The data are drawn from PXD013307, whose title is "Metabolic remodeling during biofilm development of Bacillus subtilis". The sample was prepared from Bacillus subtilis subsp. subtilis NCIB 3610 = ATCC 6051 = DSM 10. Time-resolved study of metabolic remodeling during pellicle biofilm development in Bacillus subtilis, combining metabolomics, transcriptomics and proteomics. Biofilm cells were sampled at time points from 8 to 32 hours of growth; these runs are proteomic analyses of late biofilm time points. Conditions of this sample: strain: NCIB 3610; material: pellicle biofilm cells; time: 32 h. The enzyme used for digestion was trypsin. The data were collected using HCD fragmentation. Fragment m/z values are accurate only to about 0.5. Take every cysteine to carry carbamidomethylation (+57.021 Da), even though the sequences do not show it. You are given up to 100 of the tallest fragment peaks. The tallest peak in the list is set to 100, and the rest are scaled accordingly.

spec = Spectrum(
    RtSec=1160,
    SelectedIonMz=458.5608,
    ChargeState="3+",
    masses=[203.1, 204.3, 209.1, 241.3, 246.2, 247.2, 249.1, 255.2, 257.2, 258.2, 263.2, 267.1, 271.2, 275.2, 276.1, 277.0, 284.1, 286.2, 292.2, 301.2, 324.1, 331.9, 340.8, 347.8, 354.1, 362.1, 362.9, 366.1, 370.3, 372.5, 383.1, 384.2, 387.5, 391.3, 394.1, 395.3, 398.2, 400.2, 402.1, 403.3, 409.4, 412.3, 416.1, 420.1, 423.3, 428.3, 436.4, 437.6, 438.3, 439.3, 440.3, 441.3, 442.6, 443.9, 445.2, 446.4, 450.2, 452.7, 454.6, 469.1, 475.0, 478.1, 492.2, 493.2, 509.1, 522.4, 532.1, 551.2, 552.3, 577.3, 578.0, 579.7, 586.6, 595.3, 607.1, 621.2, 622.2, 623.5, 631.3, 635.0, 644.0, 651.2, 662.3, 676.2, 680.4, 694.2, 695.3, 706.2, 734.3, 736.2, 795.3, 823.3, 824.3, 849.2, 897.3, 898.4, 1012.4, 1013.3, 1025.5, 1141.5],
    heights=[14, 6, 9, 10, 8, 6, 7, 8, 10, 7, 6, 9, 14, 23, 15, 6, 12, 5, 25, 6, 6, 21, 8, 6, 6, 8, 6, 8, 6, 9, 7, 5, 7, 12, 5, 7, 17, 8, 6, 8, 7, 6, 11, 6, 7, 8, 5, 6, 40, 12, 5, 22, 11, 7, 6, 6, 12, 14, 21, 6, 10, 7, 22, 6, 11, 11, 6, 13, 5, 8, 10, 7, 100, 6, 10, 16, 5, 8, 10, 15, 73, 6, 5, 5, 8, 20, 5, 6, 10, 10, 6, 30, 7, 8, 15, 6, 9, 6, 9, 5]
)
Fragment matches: 275.2 -> y2 +KK; 438.3 -> y3 +Y; 551.2 -> y4 +I; 680.4 -> y5 +E; 340.8 -> y5^2; 795.3 -> y6 +D; 372.5 -> y8^3 +RY; 586.6 -> y9^2 +G; 391.3 -> y9^3; 644.0 -> y10^2 +D; 203.1 -> b2 +SD; 416.1 -> b4 +GR; 694.2 -> b6 +YD; 347.8 -> b6^2; 823.3 -> b7 +E; 412.3 -> b7^2; 257.2 -> y2-H2O; 398.2 -> y6^2 or b4-H2O; 452.7 -> p-H2O^3; 439.3 -> y3 iso1; 552.3 -> y4 iso1; 695.3 -> b6 iso1; 824.3 -> b7 iso1
Match: SDGRYDEIYKK
Estimated confidence: high
Mods: none
Chemical formula: C60H92N16O21
Mass error: -1.3 ppm
Intensity explained: 40%
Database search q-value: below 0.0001